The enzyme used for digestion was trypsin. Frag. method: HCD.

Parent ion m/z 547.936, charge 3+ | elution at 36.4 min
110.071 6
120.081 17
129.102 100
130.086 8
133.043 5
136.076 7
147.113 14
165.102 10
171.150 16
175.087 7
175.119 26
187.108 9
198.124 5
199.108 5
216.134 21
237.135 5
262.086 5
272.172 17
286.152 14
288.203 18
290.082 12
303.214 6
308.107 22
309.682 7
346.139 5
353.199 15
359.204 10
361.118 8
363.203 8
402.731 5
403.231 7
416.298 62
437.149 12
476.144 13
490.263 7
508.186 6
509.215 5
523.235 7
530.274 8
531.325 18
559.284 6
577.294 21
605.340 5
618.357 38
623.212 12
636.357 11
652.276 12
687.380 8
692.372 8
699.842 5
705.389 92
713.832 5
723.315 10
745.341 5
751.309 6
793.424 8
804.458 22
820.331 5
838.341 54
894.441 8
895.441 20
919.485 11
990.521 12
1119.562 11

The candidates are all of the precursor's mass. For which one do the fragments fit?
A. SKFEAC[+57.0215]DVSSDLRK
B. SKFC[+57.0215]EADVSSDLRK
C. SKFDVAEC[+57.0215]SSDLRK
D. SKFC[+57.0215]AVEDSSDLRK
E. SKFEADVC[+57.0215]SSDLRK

Best fit: B
Matched b and y fragment ions: 16 for A, 20 for B, 12 for C, 13 for D and 11 for E.

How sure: confident, 99%
Fragment matches: F immonium at 120.081, y1-H2O+ at 129.102, y1-NH3+ at 130.086, C(cam) immonium at 133.043, y1+ at 147.113, int VS at 187.108, b2-H2O+ at 198.124, b2-NH3+ at 199.108, b2+ at 216.134, int C[+57.0215]E-CO at 262.086, int C[+57.0215]E at 290.082, y2+ at 303.214, int FC[+57.0215] at 308.107, y5++ at 309.682, y6++ at 353.199, int C[+57.0215]EA at 361.118, b3+ at 363.203, y7++ at 402.731, y3+ at 416.298, int FC[+57.0215]E at 437.149, int C[+57.0215]EAD at 476.144, int FC[+57.0215]EA at 508.186, b4+ at 523.235, y4+ at 531.325, y5+ at 618.357, b5+ at 652.276, y6-H2O+ at 687.380, y6+ at 705.389, y12++ at 713.832, b6+ at 723.315, y7+ at 804.458, b7-H2O+ at 820.331, b7+ at 838.341, y8+ at 919.485, y9+ at 990.521, y10+ at 1119.562